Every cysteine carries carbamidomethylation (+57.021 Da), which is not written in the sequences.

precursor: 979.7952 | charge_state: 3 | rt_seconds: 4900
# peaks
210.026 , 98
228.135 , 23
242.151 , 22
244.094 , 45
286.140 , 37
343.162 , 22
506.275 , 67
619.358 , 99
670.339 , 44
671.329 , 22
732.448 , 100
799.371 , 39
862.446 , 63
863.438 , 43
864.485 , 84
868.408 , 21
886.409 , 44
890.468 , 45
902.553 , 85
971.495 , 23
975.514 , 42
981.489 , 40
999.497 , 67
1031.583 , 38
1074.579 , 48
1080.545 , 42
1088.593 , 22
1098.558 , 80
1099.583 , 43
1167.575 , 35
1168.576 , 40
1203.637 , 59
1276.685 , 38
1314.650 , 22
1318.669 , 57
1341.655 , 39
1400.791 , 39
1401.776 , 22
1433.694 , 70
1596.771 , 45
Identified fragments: 506.275 is y4, 619.358 is y5 +L, 732.448 is y6 +I, 902.553 is y8 +GI, 1031.583 is y9 +E, 1088.593 is y10 +G, 1203.637 is y11 +N(deam), 1318.669 is y12 +D, 1433.694 is y13 +D, 1596.771 is y14 +Y, 286.140 is b5++, 670.339 is b6 +V, 799.371 is b7 +E, 886.409 is b8 +S, 999.497 is b9 +L, 1098.558 is b10 +V, 1341.655 is b12 +NE, 671.329 is b12++, 868.408 is b8-H2O, 981.489 is b9-H2O, 1080.545 is b10-H2O, 971.495 is a9, 244.094 is int. NE, 343.162 is int. NVE
Peptide: FAHTNVESLVNEYDDN(deam)GEGIILFRPS
Confidence: fairly high
Elemental formula: C130H193N33O45 | Calculated mass: 2936.3828 Da | Precursor mass error: -6.5 ppm | Backbone bonds with an ion: 16 of 25 | Species: Homo sapiens

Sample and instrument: The biological material was derived from Homo sapiens. For these spectra the fragmentation method was HCD.